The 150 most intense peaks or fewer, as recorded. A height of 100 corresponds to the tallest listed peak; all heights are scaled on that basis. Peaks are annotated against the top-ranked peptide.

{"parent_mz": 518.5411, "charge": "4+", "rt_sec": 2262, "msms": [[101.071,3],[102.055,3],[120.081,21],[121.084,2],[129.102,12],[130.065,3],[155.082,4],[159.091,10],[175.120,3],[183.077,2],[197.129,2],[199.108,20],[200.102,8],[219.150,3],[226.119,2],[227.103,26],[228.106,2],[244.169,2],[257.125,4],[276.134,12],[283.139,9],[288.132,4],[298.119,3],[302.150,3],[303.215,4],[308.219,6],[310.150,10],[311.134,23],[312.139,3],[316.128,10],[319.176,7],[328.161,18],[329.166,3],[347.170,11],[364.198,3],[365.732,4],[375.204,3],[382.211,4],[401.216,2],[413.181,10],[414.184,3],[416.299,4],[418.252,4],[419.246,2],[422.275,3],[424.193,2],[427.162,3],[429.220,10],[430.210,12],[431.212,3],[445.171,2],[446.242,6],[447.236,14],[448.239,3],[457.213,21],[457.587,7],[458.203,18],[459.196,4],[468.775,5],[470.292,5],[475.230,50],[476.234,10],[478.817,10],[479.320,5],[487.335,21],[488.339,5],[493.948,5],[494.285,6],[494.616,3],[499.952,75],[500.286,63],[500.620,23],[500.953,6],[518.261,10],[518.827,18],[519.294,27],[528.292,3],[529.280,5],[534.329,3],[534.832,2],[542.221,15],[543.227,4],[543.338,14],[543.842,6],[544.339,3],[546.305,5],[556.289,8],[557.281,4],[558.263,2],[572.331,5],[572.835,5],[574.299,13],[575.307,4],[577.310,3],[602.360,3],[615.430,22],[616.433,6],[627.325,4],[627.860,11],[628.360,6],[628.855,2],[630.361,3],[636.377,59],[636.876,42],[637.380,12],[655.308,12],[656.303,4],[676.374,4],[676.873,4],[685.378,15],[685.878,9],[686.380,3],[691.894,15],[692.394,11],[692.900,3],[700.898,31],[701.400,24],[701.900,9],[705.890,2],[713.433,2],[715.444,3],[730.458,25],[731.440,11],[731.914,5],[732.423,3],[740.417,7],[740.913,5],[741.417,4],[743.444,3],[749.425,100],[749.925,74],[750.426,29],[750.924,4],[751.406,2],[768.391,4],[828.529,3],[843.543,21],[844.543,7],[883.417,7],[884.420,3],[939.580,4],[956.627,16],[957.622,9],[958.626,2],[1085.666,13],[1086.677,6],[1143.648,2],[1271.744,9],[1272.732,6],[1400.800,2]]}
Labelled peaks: 303.215 -> y2+ +RK; 416.299 -> y3+ +I; 487.335 -> y4+ +A; 244.169 -> y4++; 615.430 -> y5+ +K; 308.219 -> y5++; 730.458 -> y6+ +D; 365.732 -> y6++; 843.543 -> y7+ +L; 422.275 -> y7++; 956.627 -> y8+ +L; 478.817 -> y8++; 1085.666 -> y9+ +E; 543.338 -> y9++; 1271.744 -> y10+ +W; 636.377 -> y10++; 1400.800 -> y11+ +E; 700.898 -> y11++; 749.425 -> y12++ +P; 499.952 -> y12+++; 200.102 -> b2+ +QA; 257.125 -> b3+ +G; 328.161 -> b4+ +A; 475.230 -> b5+ +F; 574.299 -> b6+ +V; 129.102 -> y1-H2O+; 713.433 -> y6-NH3+; 534.329 -> y9-H2O++; 627.860 -> y10-NH3++; 691.894 -> y11-H2O++; 740.417 -> y12-H2O++; 183.077 -> b2-NH3+; 310.150 -> b4-H2O+; 311.134 -> b4-NH3+; 458.203 -> b5-NH3+; 556.289 -> b6-H2O+; 101.071 -> a1+; 447.236 -> a5+; 546.305 -> a6+; 197.129 -> VP internal; 199.108 -> PE-CO internal; 227.103 -> PE internal; 276.134 -> GAF internal; 288.132 -> EW-CO internal; 298.119 -> EW-H2O internal; 316.128 -> EW internal; 347.170 -> AGAF internal; 375.204 -> GAFV internal; 413.181 -> PEW internal; 427.162 -> EWE-H2O internal; 445.171 -> EWE internal; 542.221 -> PEWE internal; 655.308 -> PEWEL internal; 768.391 -> PEWELL internal; 102.055 -> imm E; 120.081 -> imm F; 159.091 -> imm W; 121.084 -> imm F isotope; 228.106 -> PE internal isotope; 312.139 -> b4-NH3+ isotope; 329.166 -> b4+ isotope; 414.184 -> PEW internal isotope; 448.239 -> a5+ isotope; 476.234 -> b5+ isotope; 479.320 -> y8++ isotope; 488.339 -> y4+ isotope; 500.286 -> y12+++ isotope; 500.620 -> y12+++ 2nd isotope; 500.953 -> y12+++ 3rd isotope; 534.832 -> y9-H2O++ isotope; 543.227 -> PEWE internal isotope; 543.842 -> y9++ isotope; 544.339 -> y9++ 2nd isotope; 575.307 -> b6+ isotope; 616.433 -> y5+ isotope; 628.360 -> y10-NH3++ isotope; 628.855 -> y10-NH3++ 2nd isotope; 636.876 -> y10++ isotope; 637.380 -> y10++ 2nd isotope; 692.394 -> y11-H2O++ isotope; 692.900 -> y11-H2O++ 2nd isotope; 701.400 -> y11++ isotope; 701.900 -> y11++ 2nd isotope; 740.913 -> y12-H2O++ isotope; 741.417 -> y12-H2O++ 2nd isotope; 749.925 -> y12++ isotope; 750.426 -> y12++ 2nd isotope; 750.924 -> y12++ 3rd isotope; 844.543 -> y7+ isotope; 957.622 -> y8+ isotope; 958.626 -> y8+ 2nd isotope; 1086.677 -> y9+ isotope
ID: QAGAFVPEWELLDKAIRK - 99%
Chemical formula: C96H151N25O26; Intensity explained: 79%; Protein match: 2-dehydropantoate 2-reductase (Amuc_1859, B2UN62); Measured neutral mass: 2070.135 Da

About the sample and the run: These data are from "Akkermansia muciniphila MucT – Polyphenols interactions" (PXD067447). Sample: Akkermansia muciniphila ATCC BAA-835. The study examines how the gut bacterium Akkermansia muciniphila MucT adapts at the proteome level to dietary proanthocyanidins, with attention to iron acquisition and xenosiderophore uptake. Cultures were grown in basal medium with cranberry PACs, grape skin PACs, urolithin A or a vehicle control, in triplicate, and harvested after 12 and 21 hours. Sample details: strain: MucT (ATCC BAA-835); material: cells; medium: basal medium; treatment: vehicle control; time: 21 h. The digest was prepared with trypsin. Data were collected with HCD fragmentation on Orbitrap Exploris 480.